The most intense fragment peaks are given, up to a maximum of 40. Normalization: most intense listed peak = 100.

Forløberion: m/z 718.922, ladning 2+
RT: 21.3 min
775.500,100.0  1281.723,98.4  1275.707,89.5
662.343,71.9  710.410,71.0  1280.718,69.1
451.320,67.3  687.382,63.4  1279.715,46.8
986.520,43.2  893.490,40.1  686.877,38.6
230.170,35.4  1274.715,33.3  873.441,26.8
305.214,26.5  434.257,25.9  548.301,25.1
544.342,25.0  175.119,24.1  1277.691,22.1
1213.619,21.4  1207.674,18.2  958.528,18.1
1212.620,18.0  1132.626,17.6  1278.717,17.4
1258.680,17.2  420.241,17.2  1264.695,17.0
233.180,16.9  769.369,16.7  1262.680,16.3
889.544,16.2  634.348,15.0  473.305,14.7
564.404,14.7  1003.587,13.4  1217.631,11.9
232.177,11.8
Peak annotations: [(451.320, "y1"), (564.404, "y2"), (775.500, "y4"), (889.544, "y5"), (1003.587, "y6"), (434.257, "b1"), (548.301, "b2"), (662.343, "b3"), (873.441, "b5"), (986.520, "b6"), (634.348, "a3"), (958.528, "a6"), (710.410, "precursor-NH3^2"), (305.214, "tag ion")]
Peptide call: [+304.2071]-ENNPNIK[+304.2071], probability 0.95
Chemical formula: C50[13C]14H107N13[15N]4O19
Calculated monoisotopic mass: 1435.8280 Da
Share of listed intensity explained: 40%
Bond coverage: 5 of 6
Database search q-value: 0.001
Neutral mass: 1435.829 Da
Termini: one end was not made by the enzyme

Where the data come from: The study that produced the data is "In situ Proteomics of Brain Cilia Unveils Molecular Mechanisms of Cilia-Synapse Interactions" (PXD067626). The biological source of the sample is Mus musculus. The peptides come from proteins digested with trypsin. The peptide ions were fragmented by HCD.